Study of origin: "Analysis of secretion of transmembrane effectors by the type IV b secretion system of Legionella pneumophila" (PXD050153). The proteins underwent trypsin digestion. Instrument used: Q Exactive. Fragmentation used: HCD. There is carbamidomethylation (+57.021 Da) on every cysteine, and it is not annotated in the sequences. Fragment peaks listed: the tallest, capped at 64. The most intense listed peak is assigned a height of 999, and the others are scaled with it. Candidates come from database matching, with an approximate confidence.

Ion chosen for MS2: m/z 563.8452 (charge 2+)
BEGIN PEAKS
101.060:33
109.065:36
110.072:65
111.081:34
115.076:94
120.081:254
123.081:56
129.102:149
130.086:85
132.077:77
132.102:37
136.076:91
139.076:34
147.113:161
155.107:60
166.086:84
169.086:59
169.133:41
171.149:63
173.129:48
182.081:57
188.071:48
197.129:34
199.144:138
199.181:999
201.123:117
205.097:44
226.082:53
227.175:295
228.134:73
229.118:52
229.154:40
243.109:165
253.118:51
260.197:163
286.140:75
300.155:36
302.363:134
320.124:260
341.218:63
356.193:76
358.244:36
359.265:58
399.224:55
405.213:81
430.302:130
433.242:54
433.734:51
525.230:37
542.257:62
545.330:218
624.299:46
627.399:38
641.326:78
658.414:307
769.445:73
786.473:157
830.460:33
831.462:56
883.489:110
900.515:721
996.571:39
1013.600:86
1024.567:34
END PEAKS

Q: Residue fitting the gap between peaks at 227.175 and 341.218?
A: The distance between the peaks is 114.043, which fits the residue mass of asparagine (N), 114.043.

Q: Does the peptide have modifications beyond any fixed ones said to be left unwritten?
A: Negative.

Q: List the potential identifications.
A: LLNQLDAVLK [firm, 99%]

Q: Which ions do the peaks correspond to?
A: 129.102 is y1-H2O | 130.086 is y1-NH3 | 147.113 is y1 | 199.181 is a2 | 201.123 is internal LD-CO | 227.175 is b2 | 228.134 is internal LN | 229.118 is internal LD | 243.109 is internal NQ | 260.197 is y2 | 286.140 is internal DAV | 300.155 is internal LDA | 341.218 is b3 | 356.193 is internal LNQ | 359.265 is y3 | 399.224 is internal LDAV | 430.302 is y4 | 545.330 is y5 | 658.414 is y6 | 769.445 is y7-NH3 | 786.473 is y7 | 883.489 is y8-NH3 | 900.515 is y8 | 996.571 is y9-NH3 | 1013.600 is y9

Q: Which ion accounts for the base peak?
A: At m/z 199.181: a2, corresponding to the first 2 residues (LL), charge 1+, minus CO.